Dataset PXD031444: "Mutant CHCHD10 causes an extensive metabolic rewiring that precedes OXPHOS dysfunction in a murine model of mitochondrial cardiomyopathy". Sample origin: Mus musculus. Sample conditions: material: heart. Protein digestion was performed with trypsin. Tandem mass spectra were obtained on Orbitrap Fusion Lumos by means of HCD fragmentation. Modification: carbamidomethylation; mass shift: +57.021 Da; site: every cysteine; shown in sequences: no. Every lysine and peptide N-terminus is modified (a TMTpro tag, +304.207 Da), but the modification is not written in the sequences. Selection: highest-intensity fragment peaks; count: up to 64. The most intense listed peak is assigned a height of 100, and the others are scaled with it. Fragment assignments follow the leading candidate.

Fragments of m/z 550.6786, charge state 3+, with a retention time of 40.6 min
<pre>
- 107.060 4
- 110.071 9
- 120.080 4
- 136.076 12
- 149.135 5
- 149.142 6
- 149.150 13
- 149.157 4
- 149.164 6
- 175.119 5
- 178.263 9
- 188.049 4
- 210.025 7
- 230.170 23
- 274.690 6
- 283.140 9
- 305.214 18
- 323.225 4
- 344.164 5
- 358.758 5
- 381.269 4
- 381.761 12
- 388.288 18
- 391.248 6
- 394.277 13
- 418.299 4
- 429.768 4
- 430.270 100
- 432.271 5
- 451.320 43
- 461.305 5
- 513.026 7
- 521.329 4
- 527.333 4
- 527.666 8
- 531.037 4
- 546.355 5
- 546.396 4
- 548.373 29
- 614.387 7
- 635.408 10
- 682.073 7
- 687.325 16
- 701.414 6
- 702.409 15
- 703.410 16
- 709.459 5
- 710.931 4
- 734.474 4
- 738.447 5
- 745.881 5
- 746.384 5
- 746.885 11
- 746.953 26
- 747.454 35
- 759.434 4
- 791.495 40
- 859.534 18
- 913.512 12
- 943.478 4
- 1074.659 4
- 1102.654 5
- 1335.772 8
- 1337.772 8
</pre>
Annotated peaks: 430.270 b_5++; 451.320 y_1; 791.495 y_5; 548.373 y_2; 859.534 b_5; 305.214 whole tag; 635.408 y_3; 274.690 y_2++; 1102.654 b_8; 418.299 b_1; 1074.659 a_8; 734.474 y_4
Proposed peptide: IRGIN[+0.9840]GVSPK 99%
Formula: C61[13C]14H130N16[15N]4O20
Monoisotopic mass: 1649.0121 Da
Mass error: +1.1 ppm
Intensity explained: 39%
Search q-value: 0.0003
From protein: Large ribosomal subunit protein uL30 (Rpl7, P14148)
Residues the ladder does not order: R2-N5